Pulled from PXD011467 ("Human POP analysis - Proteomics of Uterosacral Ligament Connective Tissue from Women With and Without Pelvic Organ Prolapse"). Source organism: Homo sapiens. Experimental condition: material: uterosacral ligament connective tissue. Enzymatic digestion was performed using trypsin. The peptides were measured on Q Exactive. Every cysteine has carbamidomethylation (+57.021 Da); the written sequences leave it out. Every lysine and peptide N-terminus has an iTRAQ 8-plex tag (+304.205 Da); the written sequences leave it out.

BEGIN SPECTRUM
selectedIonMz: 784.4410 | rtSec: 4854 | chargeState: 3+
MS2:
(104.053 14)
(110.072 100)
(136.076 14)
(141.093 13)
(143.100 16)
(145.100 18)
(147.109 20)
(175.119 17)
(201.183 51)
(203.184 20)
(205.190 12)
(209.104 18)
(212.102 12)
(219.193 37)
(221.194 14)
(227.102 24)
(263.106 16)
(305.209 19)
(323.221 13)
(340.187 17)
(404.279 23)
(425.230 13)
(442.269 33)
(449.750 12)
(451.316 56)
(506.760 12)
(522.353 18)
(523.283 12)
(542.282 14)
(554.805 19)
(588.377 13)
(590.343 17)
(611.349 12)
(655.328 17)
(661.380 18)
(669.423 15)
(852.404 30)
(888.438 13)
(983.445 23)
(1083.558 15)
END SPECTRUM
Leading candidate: HPYFYAPELLFFAK (0.99)
Mods: only the fixed ones; Formula: C104[13C]14H167N23[15N]2O25; Calculated mass: 2350.2975 Da; Mass error: +1.5 ppm; Explained intensity: 40%; Bonds covered: 8 of 13; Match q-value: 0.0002; Protein match: Albumin (ALB, P02768); Order not fixed by the main ion series: P2-F4, P7-E8, L9-F11
Ions assigned:
mz,ion
110.07,H immonium
136.08,Y immonium
305.21,tag ion
340.19,int(PEL)
425.23,b4^2
442.27,b1
451.32,y1
506.76,b5^2
522.35,y2
542.28,b6^2
655.33,b8^2
669.42,y3
1083.56,b6